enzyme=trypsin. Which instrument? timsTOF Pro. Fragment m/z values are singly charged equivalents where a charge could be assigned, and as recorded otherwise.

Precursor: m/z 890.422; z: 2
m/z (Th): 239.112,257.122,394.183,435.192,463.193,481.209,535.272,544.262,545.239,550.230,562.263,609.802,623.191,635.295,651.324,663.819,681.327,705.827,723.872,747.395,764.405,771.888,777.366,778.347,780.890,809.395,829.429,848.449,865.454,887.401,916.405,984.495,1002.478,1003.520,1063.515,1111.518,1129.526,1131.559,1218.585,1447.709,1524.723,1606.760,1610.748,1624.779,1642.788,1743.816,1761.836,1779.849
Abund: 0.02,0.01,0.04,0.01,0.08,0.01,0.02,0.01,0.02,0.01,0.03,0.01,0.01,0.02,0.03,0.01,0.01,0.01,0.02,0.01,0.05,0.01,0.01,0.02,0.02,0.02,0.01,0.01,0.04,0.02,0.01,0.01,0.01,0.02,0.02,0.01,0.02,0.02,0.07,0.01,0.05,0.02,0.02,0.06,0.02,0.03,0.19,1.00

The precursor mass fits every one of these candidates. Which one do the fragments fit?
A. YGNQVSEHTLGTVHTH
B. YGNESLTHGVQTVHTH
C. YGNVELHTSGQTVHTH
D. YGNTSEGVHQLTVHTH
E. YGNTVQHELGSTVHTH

Choice A, YGNQVSEHTLGTVHTH. The number of matched b and y ions is 13 for A, 3 for B, 3 for C, 3 for D and 4 for E.

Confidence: very strong, 99%
Fragment ions: precursor at 1779.849, b4 at 463.193, y11 at 1218.585, b15 at 1624.779, y7 at 764.405, y8 at 865.454, y3 at 394.183, y6 at 651.324, b5 at 562.263, b15-H2O at 1606.760, b7 at 778.347, b5-NH3 at 545.239, y2-H2O at 239.112, b10 at 1129.526, b12-H2O++ at 635.295, y10 at 1131.559, y2 at 257.122, b10-H2O at 1111.518, y11++ at 609.802, y9-H2O at 984.495